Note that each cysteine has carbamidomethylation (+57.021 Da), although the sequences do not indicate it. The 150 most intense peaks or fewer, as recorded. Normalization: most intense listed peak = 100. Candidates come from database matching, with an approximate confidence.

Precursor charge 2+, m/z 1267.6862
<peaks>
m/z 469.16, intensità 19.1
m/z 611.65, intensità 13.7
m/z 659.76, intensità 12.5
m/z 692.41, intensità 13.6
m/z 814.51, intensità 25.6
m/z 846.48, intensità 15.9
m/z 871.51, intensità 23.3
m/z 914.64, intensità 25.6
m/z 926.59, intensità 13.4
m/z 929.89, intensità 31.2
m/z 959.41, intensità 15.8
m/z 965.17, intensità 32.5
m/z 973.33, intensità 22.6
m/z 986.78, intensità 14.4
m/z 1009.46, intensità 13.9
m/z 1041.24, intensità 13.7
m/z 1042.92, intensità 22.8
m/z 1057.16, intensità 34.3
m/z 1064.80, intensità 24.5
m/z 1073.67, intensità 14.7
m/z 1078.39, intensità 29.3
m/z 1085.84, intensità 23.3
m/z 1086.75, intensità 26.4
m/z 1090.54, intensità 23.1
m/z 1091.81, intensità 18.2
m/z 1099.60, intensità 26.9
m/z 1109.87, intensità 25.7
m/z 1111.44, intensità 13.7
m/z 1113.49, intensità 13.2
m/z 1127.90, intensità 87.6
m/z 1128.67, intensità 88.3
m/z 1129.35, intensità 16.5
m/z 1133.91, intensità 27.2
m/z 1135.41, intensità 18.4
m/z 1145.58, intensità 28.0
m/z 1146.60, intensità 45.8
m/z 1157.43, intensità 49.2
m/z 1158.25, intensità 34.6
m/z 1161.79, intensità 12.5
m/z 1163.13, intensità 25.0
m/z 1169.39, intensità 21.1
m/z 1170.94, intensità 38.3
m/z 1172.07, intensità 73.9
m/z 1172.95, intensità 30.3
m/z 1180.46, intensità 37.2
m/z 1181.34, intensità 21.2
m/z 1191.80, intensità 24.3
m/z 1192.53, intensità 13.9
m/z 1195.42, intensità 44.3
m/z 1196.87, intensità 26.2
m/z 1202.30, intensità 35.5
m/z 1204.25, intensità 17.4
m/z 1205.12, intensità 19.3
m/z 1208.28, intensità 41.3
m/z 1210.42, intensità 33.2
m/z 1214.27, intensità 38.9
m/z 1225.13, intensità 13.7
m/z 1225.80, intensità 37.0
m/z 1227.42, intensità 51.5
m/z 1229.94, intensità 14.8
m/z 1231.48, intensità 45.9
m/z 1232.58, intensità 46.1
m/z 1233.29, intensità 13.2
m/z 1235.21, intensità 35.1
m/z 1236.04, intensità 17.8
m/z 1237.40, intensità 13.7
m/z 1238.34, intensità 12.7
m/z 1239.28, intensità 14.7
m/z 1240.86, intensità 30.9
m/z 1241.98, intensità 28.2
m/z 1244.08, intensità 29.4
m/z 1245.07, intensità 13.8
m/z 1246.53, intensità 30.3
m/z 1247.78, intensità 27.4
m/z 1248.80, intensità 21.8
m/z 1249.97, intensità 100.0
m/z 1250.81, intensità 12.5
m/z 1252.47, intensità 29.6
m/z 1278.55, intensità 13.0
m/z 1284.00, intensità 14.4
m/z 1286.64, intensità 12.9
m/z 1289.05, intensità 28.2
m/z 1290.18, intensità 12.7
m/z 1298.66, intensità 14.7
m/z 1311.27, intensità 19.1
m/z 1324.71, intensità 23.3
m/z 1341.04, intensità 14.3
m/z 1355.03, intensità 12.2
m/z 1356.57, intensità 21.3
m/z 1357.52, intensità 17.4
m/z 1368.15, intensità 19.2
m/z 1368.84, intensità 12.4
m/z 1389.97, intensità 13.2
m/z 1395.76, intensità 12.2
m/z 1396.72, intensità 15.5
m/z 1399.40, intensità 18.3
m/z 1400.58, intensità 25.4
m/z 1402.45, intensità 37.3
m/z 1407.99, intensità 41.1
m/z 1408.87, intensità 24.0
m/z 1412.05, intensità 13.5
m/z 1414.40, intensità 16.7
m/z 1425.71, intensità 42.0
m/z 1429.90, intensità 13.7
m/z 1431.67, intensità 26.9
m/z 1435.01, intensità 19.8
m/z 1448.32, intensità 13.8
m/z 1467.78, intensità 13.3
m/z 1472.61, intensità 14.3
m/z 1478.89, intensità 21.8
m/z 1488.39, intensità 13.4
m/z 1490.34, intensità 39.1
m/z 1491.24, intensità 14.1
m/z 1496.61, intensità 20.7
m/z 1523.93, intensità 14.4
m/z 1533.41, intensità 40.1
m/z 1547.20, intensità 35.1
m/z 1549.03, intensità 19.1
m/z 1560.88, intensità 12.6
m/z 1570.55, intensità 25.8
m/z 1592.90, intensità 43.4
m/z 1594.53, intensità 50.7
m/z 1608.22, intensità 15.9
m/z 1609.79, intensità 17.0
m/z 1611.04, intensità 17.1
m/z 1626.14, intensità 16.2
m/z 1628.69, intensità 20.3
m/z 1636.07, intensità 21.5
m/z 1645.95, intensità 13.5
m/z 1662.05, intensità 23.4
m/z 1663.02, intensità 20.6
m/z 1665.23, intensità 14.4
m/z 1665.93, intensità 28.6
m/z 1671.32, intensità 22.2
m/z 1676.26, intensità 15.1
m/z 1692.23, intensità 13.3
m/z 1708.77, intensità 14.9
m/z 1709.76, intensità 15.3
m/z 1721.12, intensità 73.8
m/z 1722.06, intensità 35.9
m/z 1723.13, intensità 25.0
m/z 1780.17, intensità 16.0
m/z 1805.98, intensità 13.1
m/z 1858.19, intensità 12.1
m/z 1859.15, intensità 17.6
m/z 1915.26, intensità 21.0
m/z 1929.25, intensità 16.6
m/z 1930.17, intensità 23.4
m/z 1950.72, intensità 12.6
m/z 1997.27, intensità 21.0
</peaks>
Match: FSEELAHGANAGLQIAVNLLEPIK (confidence 90%)
Mods: none
Molecular formula: C114H184N30O35
Calculated mass: 2533.3540 Da
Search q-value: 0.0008
Protein's organism: Ceratopteris richardii
Interpreted peaks: 1721.12: y17; 1592.90: y15; 1425.71: b14; 1407.99: y13; 1722.06: y17 13C; 965.17: y19^2+; 929.89: y18^2+; 1099.60: a11; 1109.87: y10; 814.51: b7; 1408.87: y13 13C; 1930.17: y19 13C; 871.51: b8; 1478.89: y14; 1091.81: y10-H2O; 1609.79: b16; 1929.25: y19; 1805.98: b18-NH3; 1858.19: y18

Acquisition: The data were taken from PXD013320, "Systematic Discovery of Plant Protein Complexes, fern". Sample organism: Ceratopteris richardii. Conditions of this sample: run type: fraction series; material: frond extract; extract: native extract, size exclusion chromatography. The peptides come from proteins digested with trypsin. Source instrument: Orbitrap Fusion. MS2 resolution: low (0.5 m/z tolerance).